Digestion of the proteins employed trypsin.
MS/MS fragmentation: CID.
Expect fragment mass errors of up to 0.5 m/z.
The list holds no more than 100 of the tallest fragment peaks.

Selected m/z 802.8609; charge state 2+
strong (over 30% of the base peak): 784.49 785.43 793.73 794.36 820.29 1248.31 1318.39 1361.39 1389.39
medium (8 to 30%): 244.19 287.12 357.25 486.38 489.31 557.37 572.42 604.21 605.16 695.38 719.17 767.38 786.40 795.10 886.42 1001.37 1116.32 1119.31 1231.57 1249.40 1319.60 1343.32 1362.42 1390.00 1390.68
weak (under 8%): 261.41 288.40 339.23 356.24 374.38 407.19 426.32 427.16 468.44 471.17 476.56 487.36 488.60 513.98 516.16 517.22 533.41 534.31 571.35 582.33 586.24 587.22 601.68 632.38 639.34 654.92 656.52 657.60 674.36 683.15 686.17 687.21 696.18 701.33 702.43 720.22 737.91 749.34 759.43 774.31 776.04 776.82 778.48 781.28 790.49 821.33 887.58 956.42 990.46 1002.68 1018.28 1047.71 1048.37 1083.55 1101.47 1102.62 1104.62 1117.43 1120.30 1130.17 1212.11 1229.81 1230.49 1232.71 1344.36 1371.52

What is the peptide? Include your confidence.
1) SQASDDDTPMAELPK [99%]

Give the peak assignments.
y2 244.19
b3 287.12
y3-18 339.23
b4-18 356.24
y3 357.25
b5-18 471.17
y4 486.38
y4 M+1 487.36
b5 489.31
y5 557.37
b6-18 586.24
b6 604.21
y13(2+) 695.38
b7-18 701.33
b7 719.17
b7 M+1 720.22
y7-18 767.38
y7 785.43
y7 M+1 786.40
prec-18(2+) 793.73
b8 820.29
b8 M+1 821.33
y8 886.42
y8 M+1 887.58
y9 1001.37
b10 1048.37
b11-18 1101.47
y10 1116.32
y10 M+1 1117.43
b11 1119.31
b11 M+1 1120.30
b12-18 1230.49
y11 1231.57
y11 M+1 1232.71
b12 1248.31
b12 M+1 1249.40
y12 1318.39
b13-18 1343.32
b13 1361.39
b13 M+1 1362.42
y13-18 1371.52
y13 1389.39

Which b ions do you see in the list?
b3, b5, b6, b7, b8, b10, b11, b12 and b13.

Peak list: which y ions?
y2, y3, y4, y5, y7, y8, y9, y10, y11, y12 and y13.